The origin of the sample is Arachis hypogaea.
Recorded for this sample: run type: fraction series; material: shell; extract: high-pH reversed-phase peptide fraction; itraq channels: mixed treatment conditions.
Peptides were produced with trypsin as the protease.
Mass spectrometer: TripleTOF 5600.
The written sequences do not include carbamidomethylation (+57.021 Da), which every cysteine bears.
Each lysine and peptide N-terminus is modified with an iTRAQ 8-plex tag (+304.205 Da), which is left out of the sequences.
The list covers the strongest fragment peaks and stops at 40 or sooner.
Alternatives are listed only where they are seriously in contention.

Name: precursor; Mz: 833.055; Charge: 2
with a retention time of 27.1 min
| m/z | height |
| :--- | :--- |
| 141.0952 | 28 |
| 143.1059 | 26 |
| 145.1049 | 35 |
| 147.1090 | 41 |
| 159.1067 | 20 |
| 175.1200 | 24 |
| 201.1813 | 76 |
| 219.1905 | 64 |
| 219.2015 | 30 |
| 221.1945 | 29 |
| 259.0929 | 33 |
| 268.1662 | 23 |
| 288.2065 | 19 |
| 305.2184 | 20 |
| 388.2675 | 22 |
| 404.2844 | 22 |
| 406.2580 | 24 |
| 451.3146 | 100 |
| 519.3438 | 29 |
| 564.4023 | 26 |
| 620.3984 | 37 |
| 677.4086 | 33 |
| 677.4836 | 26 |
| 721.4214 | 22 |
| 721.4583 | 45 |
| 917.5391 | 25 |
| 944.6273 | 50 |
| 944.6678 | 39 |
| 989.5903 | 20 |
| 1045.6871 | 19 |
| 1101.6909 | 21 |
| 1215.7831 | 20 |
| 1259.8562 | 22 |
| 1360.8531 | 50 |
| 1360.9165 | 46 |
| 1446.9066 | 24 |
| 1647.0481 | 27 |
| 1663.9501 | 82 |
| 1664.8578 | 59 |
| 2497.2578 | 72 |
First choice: TLTTPVALIK (0.99)
Elemental formula: C63[13C]14H137N17[15N]2O20
Share of listed intensity explained: 25%
Bond coverage: 7 of 9
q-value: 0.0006
Precursor neutral mass: 1664.095 Da
Stretches of unproven order: P5-A7
Peak labels: 451.31 = y1, 564.40 = y2, 677.48 = y3, 944.63 = y6, 1045.69 = y7, 406.26 = b1, 519.34 = b2, 620.40 = b3, 1101.69 = b8, 268.17 = internal-PVA